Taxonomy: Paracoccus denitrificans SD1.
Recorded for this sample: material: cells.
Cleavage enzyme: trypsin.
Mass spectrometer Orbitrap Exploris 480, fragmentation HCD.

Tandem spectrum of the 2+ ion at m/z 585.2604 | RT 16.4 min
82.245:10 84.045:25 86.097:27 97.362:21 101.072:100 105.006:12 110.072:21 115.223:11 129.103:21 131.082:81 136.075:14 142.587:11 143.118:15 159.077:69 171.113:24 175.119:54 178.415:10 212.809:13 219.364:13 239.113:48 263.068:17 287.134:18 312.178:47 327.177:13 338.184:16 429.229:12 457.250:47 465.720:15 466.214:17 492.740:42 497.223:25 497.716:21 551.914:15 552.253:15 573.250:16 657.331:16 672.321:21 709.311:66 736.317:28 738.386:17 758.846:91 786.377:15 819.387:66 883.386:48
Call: SAQFYM[Oxidation]NHR (confident)
PTMs: oxidation on M6
Calculated monoisotopic mass: 1168.5084 Da
Precursor error: -1.8 ppm
Protein match: Small ribosomal subunit protein uS2 (rpsB, A1B8E9)
Residues: 91-99
Species: Paracoccus denitrificans
Observed mass: 1168.506 Da
Peaks accounted for: 84.045 is immonium Q-NH3, 101.072 is immonium Q, 110.072 is immonium H, 131.082 is a2, 136.075 is immonium Y, 159.077 is b2, 175.119 is y1, 287.134 is b3, 312.178 is y2, 497.716 is y7-NH3++, 573.250 is y4, 672.321 is y5-CH4SO, 736.317 is y5, 819.387 is y6-CH4SO, 883.386 is y6